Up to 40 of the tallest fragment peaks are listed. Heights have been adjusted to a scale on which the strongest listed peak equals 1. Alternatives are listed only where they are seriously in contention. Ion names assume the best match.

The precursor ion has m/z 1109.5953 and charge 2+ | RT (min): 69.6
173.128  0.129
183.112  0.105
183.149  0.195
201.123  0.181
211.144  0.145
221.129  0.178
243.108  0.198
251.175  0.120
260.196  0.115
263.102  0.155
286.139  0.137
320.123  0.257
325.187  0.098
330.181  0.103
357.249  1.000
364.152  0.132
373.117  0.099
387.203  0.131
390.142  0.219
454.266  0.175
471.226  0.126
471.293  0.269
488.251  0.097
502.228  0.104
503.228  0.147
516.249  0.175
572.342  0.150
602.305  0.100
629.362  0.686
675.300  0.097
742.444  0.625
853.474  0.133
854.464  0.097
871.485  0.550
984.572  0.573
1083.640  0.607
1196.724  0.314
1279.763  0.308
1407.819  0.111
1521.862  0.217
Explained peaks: 260.196 is y2 +LK, 357.249 is y3 +P, 471.293 is y4 +N, 572.342 is y5 +T, 629.362 is y6 +G, 742.444 is y7 +L, 871.485 is y8 +E, 984.572 is y9 +I, 1083.640 is y10 +V, 1196.724 is y11 +I, 201.123 is b2 +VT, 454.266 is y4-17, 853.474 is y8-18, 854.464 is y8-17, 1279.763 is y12-64, 1407.819 is y13-64, 1521.862 is y14-64, 183.112 is b2-18, 330.181 is b3-18, 502.228 is b5-18, 173.128 is a2, 183.149 is internal PL-28, 211.144 is internal PL, 243.108 is internal NQ, 263.102 is internal FN(deam), 286.139 is internal N(deam)GL, 320.123 is internal FN(deam)G, 325.187 is internal NPL, 364.152 is internal TFN(deam), 390.142 is internal NQM(ox), 488.251 is internal QM(ox)IV, 503.228 is internal LNQM(ox)
Sequence: VTFN(deam)GLNQM(ox)IVIELGTNPLK
Reliability: 0.60
Lower-ranked matches: VTFNGLN(deam)QM(ox)IVIELGTNPLK, 0.25; VTFNGLNQM(ox)IVIELGTNPLK at M+1, 0.05; VTFNGLNQ(deam)M(ox)IVIELGTNPLK, 0.05
Protein match: Decorin (DCN, P07585)
Precursor neutral mass: 2217.176 Da

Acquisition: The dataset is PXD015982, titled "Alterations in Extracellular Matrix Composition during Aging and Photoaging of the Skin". Taxon: Homo sapiens. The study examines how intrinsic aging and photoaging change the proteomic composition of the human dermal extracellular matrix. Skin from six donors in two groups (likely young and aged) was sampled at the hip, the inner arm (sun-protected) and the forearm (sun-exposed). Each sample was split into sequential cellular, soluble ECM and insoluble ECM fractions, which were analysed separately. Sample conditions: material: skin, inner arm (sun-protected). The protein sample was treated with trypsin for digestion. Instrument for these spectra: LTQ Orbitrap Velos.